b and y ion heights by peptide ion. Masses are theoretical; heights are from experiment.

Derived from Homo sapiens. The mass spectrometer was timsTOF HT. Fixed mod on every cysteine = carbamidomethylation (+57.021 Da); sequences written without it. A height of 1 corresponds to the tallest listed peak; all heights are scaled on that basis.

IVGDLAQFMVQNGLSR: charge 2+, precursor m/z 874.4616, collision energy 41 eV
213.16: 0.20 [b2]
262.15: 0.43 [y2]
270.18: 0.53 [b3]
375.24: 0.14 [y3]
385.21: 0.39 [b4]
432.26: 0.52 [y4]
498.29: 0.39 [b5]
546.30: 0.24 [y5]
569.33: 0.38 [b6]
674.36: 0.29 [y6]
697.39: 1.00 [b7]
773.43: 0.68 [y7]
844.46: 0.25 [b8]
904.47: 0.47 [y8]
975.50: 0.26 [b9]
1051.54: 0.50 [y9]
1074.57: 0.42 [b10]
1179.59: 0.68 [y10]
1202.62: 0.24 [b11]
1250.63: 0.32 [y11]
1316.67: 0.16 [b12]
1363.72: 0.16 [y12]
1478.74: 0.27 [y13]
1535.76: 0.11 [y14]

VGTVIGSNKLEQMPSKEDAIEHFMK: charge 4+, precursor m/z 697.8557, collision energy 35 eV
258.14: 0.65 [b3]
425.22: 1.00 [y3]
438.23: 0.90 [y7++]
560.26: 0.78 [y9++]
614.35: 0.61 [b7]
624.31: 0.55 [y10++]
667.82: 0.60 [y11++]
691.32: 0.57 [y5]
716.35: 0.62 [y12++]
781.87: 0.49 [y13++]
845.90: 0.77 [y14++]
875.44: 0.24 [y7]
910.42: 0.79 [y15++]
966.96: 0.57 [y16++]
1031.01: 0.80 [y17++]
1088.03: 0.34 [y18++]
1226.67: 0.34 [b12]
1247.61: 0.61 [y10]
1357.71: 0.29 [b13]

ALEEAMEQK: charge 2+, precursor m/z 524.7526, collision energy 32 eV
275.17: 0.60 [y2]
314.17: 0.50 [b3]
404.21: 1.00 [y3]
535.25: 0.31 [y4]
606.29: 0.47 [y5]
735.33: 0.30 [y6]
864.38: 0.53 [y7]
902.39: 0.17 [b8]
977.46: 0.90 [y8]

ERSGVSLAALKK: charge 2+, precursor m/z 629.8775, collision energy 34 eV
388.29: 1.00 [y3]
459.33: 0.43 [y4]
529.27: 0.26 [b5]
530.37: 0.52 [y5]
643.45: 0.66 [y6]
729.39: 0.45 [b7]
800.43: 0.23 [b8]
871.46: 0.37 [b9]
973.60: 0.20 [y10]
984.55: 0.25 [b10]
1112.64: 0.17 [b11]

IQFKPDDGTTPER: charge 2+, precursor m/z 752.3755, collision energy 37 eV
242.15: 0.80 [b2]
389.22: 1.00 [b3]
401.21: 0.31 [y3]
502.26: 0.54 [y4]
517.31: 0.38 [b4]
660.33: 0.31 [y6]
775.36: 0.56 [y7]
890.39: 0.31 [y8]
987.44: 0.42 [y9]
1103.54: 0.34 [b10]
1115.53: 0.34 [y10]
1262.60: 0.91 [y11]
1329.63: 0.93 [b12]

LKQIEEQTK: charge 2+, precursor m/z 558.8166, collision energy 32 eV
242.19: 0.28 [b2]
370.24: 1.00 [b3]
483.33: 0.67 [b4]
612.37: 0.41 [b5]
634.30: 0.66 [y5]
747.39: 0.31 [y6]
869.47: 0.30 [b7]
875.45: 0.82 [y7]
1003.54: 0.46 [y8]

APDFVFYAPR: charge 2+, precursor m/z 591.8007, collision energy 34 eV
284.12: 0.28 [b3]
506.27: 0.30 [y4]
530.26: 0.55 [b5]
653.34: 0.33 [y5]
752.41: 1.00 [y6]
899.48: 0.56 [y7]
1014.50: 0.24 [y8]

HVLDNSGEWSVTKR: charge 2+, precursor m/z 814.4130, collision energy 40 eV
237.13: 1.00 [b2]
404.26: 0.89 [y3]
465.25: 0.41 [b4]
579.29: 0.45 [b5]
590.36: 0.41 [y5]
723.34: 0.49 [b7]
1049.54: 0.55 [y9]
1278.61: 0.35 [y11]
1391.69: 0.52 [y12]

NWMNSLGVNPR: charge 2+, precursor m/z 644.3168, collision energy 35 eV
272.17: 0.84 [y2]
301.13: 0.76 [b2]
386.21: 0.81 [y3]
432.17: 0.87 [b3]
485.28: 0.30 [y4]
542.30: 0.68 [y5]
633.24: 0.44 [b5]
655.39: 0.63 [y6]
742.42: 0.64 [y7]
856.46: 1.00 [y8]
987.50: 0.84 [y9]

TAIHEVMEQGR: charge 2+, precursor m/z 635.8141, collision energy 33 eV
360.20: 0.44 [y3]
423.24: 0.73 [b4]
489.24: 1.00 [y4]
552.28: 0.59 [b5]
620.28: 0.36 [y5]
651.35: 0.48 [b6]
719.35: 0.68 [y6]
848.39: 0.95 [y7]
911.43: 0.83 [b8]
985.45: 0.83 [y8]

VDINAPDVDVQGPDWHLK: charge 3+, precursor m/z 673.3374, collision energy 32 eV
215.10: 0.11 [b2]
260.20: 0.63 [y2]
397.26: 0.26 [y3]
398.21: 0.44 [y6++]
426.72: 0.69 [y7++]
442.23: 0.33 [b4]
490.75: 0.40 [y8++]
513.27: 0.31 [b5]
540.29: 0.56 [y9++]
583.34: 0.45 [y4]
597.80: 0.37 [y10++]
610.32: 0.33 [b6]
647.33: 0.39 [y11++]
704.85: 0.43 [y12++]
725.35: 0.16 [b7]
753.37: 1.00 [y13++]
788.89: 0.61 [y14++]
795.41: 0.37 [y6]
824.41: 0.25 [b8]
845.91: 0.75 [y15++]
852.44: 0.35 [y7]
902.45: 0.18 [y16++]
939.44: 0.25 [b9]
959.97: 0.44 [y17++]
980.49: 0.35 [y8]
1079.56: 0.14 [y9]
1194.59: 0.18 [y10]
1293.66: 0.12 [y11]
1505.74: 0.20 [y13]

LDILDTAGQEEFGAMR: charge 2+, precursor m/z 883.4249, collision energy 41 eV
229.12: 0.38 [b2]
306.16: 0.36 [y2]
342.20: 1.00 [b3]
377.20: 0.41 [y3]
434.22: 0.80 [y4]
455.29: 0.48 [b4]
570.31: 0.71 [b5]
581.29: 0.34 [y5]
671.36: 0.16 [b6]
710.33: 0.82 [y6]
742.40: 0.66 [b7]
927.48: 0.23 [b9]
1024.45: 0.28 [y9]
1095.49: 0.55 [y10]
1311.56: 0.34 [y12]

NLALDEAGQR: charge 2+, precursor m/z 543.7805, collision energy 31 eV
360.20: 1.00 [y3]
431.24: 0.32 [y4]
560.28: 0.28 [y5]
675.31: 0.16 [y6]
788.39: 0.32 [y7]
859.43: 0.40 [y8]
972.51: 0.24 [y9]